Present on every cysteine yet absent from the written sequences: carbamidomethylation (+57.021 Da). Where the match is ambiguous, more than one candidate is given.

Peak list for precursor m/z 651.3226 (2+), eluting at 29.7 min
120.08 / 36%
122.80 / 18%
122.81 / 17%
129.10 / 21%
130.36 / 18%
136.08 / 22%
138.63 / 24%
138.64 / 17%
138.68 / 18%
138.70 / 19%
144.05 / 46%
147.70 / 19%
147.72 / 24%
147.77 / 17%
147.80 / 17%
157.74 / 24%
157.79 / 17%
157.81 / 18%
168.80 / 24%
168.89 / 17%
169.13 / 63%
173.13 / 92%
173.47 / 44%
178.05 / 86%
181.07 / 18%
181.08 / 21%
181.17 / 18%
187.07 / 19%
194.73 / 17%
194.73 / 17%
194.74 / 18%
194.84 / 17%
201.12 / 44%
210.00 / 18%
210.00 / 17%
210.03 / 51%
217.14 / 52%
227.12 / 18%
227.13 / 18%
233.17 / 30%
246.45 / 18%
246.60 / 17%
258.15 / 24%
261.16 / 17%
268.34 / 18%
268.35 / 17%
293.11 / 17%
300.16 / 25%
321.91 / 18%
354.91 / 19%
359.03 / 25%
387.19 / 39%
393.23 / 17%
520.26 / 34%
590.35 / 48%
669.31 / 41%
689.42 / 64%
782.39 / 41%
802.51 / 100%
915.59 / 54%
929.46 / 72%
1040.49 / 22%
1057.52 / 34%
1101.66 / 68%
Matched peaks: 120.08 [imm F], 129.10 [y1-H2O], 217.14 [a2], 227.12 [b2-H2O], 520.26 [b4], 669.31 [y5], 782.39 [y6], 929.46 [y7], 1040.49 [y8-NH3], 1057.52 [y8]
Possible peptides: {"LMQFLCNTFK": "fairly confident"}
Modifications: only the fixed ones | Formula: C59H92N14O15S2 | Monoisotopic mass: 1300.6308 Da | Intensity explained: 19% | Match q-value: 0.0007 | Protein match: Peptidyl-prolyl cis-trans isomerase ppiD (ppiD, Q1Q206) | Measured neutral mass: 1300.631 Da

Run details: The sample under study is from Candidatus Kuenenia stuttgartensis. Recorded for this sample: run type: fraction series; strain: CSTR1; material: cell extract; extract: size exclusion fraction F4 (0.5 mL); fraction: F4. The enzyme used for digestion was trypsin. Fragment spectra were generated by HCD and measured on Orbitrap Fusion.